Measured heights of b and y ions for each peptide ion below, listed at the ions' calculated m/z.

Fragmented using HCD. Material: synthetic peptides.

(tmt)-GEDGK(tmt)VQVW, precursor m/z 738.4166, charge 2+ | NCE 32
  205.10 : 3 = y1+
  287.19 : 3 = b1+
  304.17 : 2 = y2+
  416.23 : 8 = b2+
  473.27 : 9 = b5++
  522.81 : 19 = b6++
  531.26 : 57 = b3+
  586.84 : 100 = b7++
  588.28 : 3 = b4+
  636.37 : 64 = b8++
  945.57 : 34 = y6+
  1044.61 : 3 = b6+
  1060.60 : 5 = y7+
  1172.67 : 2 = b7+
  1189.64 : 2 = y8+

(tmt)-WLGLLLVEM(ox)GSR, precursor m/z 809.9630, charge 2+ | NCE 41
  175.12 : 41 = y1+
  262.15 : 9 = y2+
  319.17 : 28 = y3+
  416.25 : 100 = b1+
  466.21 : 5 = y4+
  529.33 : 37 = b2+
  586.36 : 53 = b3+
  699.44 : 77 = b4+
  807.40 : 1 = y7+
  812.52 : 87 = b5+
  925.61 : 53 = b6+
  1024.68 : 19 = b7+
  1090.59 : 2 = y10+
  1153.72 : 7 = b8+
  1203.68 : 1 = y11+
  1357.78 : 1 = b10+

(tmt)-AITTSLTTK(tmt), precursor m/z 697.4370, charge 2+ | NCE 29
  301.21 : 67 = b1+
  376.28 : 37 = y1+
  414.29 : 85 = b2+
  477.32 : 26 = y2+
  515.34 : 37 = b3+
  578.37 : 52 = y3+
  616.39 : 28 = b4+
  691.46 : 29 = y4+
  703.42 : 29 = b5+
  778.49 : 40 = y5+
  816.50 : 26 = b6+
  879.53 : 38 = y6+
  917.55 : 25 = b7+
  980.58 : 100 = y7+
  1018.60 : 10 = b8+
  1093.67 : 52 = y8+

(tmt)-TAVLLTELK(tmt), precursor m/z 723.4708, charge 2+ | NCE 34
  331.22 : 50 = b1+
  376.28 : 63 = y1+
  402.26 : 72 = b2+
  489.36 : 59 = y2+
  501.32 : 100 = b3+
  614.41 : 81 = b4+
  618.40 : 28 = y3+
  719.45 : 71 = y4+
  727.49 : 53 = b5+
  828.54 : 16 = b6+
  832.53 : 42 = y5+
  945.62 : 38 = y6+
  957.58 : 19 = b7+
  1044.69 : 14 = y7+
  1070.67 : 9 = b8+
  1115.72 : 14 = y8+

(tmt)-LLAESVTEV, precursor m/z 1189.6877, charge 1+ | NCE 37
  343.25 : 100 = b1+
  456.34 : 85 = b2+
  527.38 : 57 = b3+
  656.42 : 76 = b4+
  743.45 : 91 = b5+
  842.52 : 14 = b6+
  943.57 : 9 = b7+
  1072.61 : 4 = b8+

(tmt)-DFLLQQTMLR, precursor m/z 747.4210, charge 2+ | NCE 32
  175.12 : 94 = y1+
  288.20 : 8 = y2+
  345.20 : 100 = b1+
  419.24 : 13 = y3+
  492.27 : 73 = b2+
  520.29 : 17 = y4+
  605.35 : 68 = b3+
  648.35 : 26 = y5+
  718.43 : 90 = b4+
  776.41 : 37 = y6+
  846.49 : 58 = b5+
  889.49 : 45 = y7+
  974.55 : 27 = b6+
  1002.58 : 45 = y8+
  1075.60 : 36 = b7+
  1149.64 : 87 = y9+
  1206.64 : 26 = b8+
  1319.72 : 28 = b9+

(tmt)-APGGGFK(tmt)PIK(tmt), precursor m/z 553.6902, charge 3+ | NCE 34
  301.21 : 52 = b1+
  376.28 : 11 = y1+
  455.28 : 1 = b3+
  472.34 : 5 = y4++
  489.36 : 2 = y2+
  512.30 : 1 = b4+
  537.33 : 33 = b7++
  545.87 : 3 = y5++
  569.32 : 1 = b5+
  574.38 : 2 = y6++
  586.41 : 26 = y3+
  602.89 : 4 = y7++
  631.41 : 5 = y8++
  642.40 : 5 = b9++
  679.93 : 100 = y9++

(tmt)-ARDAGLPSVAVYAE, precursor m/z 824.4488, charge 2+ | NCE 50
  148.06 : 97 = y1+
  219.10 : 62 = y2+
  301.21 : 38 = b1+
  455.77 : 97 = b7++
  457.31 : 33 = b2+
  499.29 : 100 = b8++
  548.82 : 16 = b9++
  572.34 : 33 = b3+
  643.37 : 15 = b4+
  700.39 : 49 = b5+
  813.48 : 59 = b6+
  910.53 : 8 = b7+
  997.56 : 28 = b8+
  1096.63 : 8 = b9+

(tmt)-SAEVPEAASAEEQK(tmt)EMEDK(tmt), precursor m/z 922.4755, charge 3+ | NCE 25
  317.20 : 11 = b1+
  376.28 : 79 = y1+
  388.24 : 10 = b2+
  491.30 : 14 = y2+
  517.28 : 32 = b3+
  616.35 : 70 = b4+
  619.35 : 6 = y6++
  620.35 : 5 = y3+
  683.38 : 22 = y7++
  713.40 : 2 = b5+
  747.90 : 21 = y8++
  751.39 : 12 = y4+
  812.42 : 6 = y9++
  842.45 : 9 = b6+
  847.94 : 6 = y10++
  880.43 : 10 = y5+
  891.45 : 12 = y11++
  913.48 : 14 = b7+
  926.97 : 5 = y12++
  943.50 : 14 = b14++
  962.49 : 17 = y13++
  984.52 : 6 = b8+
  1008.02 : 15 = b15++
  1071.55 : 3 = b9+
  1073.54 : 5 = b16++
  1075.54 : 100 = y15++
  1125.07 : 23 = y16++
  1138.06 : 13 = b17++
  1142.59 : 2 = b10+
  1189.59 : 8 = y17++
  1195.58 : 73 = b18++
  1225.11 : 10 = y18++
  1237.69 : 2 = y6+
  1271.63 : 6 = b11+